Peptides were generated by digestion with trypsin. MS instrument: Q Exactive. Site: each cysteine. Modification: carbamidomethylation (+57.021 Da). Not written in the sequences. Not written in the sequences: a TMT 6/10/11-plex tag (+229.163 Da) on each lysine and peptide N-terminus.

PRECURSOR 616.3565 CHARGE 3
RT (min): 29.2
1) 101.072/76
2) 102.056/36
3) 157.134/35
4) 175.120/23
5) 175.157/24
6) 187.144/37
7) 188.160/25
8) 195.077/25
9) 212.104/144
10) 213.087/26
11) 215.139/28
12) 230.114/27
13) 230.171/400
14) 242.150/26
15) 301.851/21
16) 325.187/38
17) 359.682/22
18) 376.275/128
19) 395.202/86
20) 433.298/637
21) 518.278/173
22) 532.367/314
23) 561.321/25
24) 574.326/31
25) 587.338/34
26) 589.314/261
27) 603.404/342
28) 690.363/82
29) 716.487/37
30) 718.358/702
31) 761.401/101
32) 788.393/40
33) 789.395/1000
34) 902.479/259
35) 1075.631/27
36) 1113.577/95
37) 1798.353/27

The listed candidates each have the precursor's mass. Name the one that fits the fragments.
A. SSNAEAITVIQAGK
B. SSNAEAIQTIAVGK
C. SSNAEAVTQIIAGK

B, SSNAEAIQTIAVGK.

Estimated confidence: near certain
Assigned peaks:
| m/z | ion |
|---|---|
| 789.395 | b6 |
| 718.358 | b5 |
| 433.298 | y2 |
| 230.171 | intact tag |
| 603.404 | y4 |
| 532.367 | y3 |
| 589.314 | b4 |
| 902.479 | b7 |
| 518.278 | b3 |
| 212.104 | internal QT-H2O |
| 376.275 | y1 |
| 761.401 | a6 |
| 1113.577 | b9-H2O |
| 690.363 | a5 |
| 101.072 | immonium Q |
| 187.144 | internal TI-CO |
| 716.487 | y5 |
| 102.056 | immonium E |
| 215.139 | internal TI |
| 230.114 | internal QT |
| 242.150 | internal IQ |
| 561.321 | a4 |